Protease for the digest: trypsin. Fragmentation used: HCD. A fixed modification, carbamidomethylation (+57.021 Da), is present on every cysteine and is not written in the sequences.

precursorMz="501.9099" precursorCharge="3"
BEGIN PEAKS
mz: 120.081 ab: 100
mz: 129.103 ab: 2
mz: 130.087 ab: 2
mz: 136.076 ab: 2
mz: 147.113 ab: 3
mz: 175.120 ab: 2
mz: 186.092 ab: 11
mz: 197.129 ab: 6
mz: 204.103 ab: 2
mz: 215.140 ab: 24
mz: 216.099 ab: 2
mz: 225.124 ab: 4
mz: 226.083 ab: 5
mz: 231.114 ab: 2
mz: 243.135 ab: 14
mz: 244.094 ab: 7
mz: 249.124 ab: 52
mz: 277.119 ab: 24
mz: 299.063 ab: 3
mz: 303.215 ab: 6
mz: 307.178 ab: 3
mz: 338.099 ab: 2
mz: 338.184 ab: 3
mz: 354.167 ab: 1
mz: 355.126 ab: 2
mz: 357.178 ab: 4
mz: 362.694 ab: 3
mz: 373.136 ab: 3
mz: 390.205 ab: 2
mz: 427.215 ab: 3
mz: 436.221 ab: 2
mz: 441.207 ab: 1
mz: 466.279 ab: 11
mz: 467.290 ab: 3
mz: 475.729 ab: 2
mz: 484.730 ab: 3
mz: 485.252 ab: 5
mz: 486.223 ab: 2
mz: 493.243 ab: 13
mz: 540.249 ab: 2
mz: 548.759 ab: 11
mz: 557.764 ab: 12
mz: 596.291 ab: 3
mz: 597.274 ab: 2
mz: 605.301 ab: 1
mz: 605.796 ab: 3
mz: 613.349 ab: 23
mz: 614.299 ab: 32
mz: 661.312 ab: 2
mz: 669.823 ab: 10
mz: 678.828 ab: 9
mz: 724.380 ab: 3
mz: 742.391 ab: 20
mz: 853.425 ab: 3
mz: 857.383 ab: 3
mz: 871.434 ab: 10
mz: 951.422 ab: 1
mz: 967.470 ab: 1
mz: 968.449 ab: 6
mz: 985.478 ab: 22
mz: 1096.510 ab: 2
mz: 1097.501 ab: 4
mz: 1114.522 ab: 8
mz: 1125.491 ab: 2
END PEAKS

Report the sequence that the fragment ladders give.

The 3+ precursor at m/z 501.9099 corresponds to a neutral mass of 1502.708 Da.

y series, read from the C-terminus, starting from water plus a proton (19.018):
y1 147.113: +128.095 = K
y2 303.215: +156.102 = R
y3 466.279: +163.064 = Y
y4 613.349: +147.070 = F
y5 742.391: +129.042 = E
y6 871.434: +129.043 = E
y7 985.478: +114.044 = N
y8 1114.522: +129.044 = E
MH+ exceeds the last y ion by 389.19, corresponding to a gap that this step does not resolve

b-ion series, N-terminus onward, starting at 1.007 (a proton):
b2 277.119: +276.112 = a gap that could be E + F
b3 390.205: +113.086 = L/I

So far the sequence reads <276.112>LENEEFYRK, with masses in place of the unread parts. L is written for L/I.

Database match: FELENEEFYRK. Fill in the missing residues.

FE weighs 276.111, for the gap of 276.112.
Peptide mass: 1502.704 Da (calculated).

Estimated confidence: almost certain
Interpreted peaks: imm. F 120.08 | y1-H2O 129.10 | y1-NH3 130.09 | imm. Y 136.08 | y1 147.11 | EL-CO internal 215.14 | EN-CO internal 216.10 | EL-H2O internal 225.12 | EN-H2O internal 226.08 | EL internal 243.14 | EN internal 244.09 | a2 249.12 | b2 277.12 | y2 303.22 | y4++ 307.18 | ENE-H2O internal 355.13 | LEN internal 357.18 | y5-H2O++ 362.69 | ENE internal 373.14 | b3 390.21 | y6-H2O++ 427.22 | y6++ 436.22 | y3 466.28 | y7-NH3++ 484.73 | ELEN internal 486.22 | y7++ 493.24 | y8-H2O++ 548.76 | y8++ 557.76 | y9-H2O++ 605.30 | y9-NH3++ 605.80 | y4 613.35 | y10-H2O++ 669.82 | y10++ 678.83 | y5-H2O 724.38 | y5 742.39 | y6-H2O 853.43 | y6 871.43 | y7-H2O 967.47 | y7-NH3 968.45 | y7 985.48 | y8-H2O 1096.51 | y8-NH3 1097.50 | y8 1114.52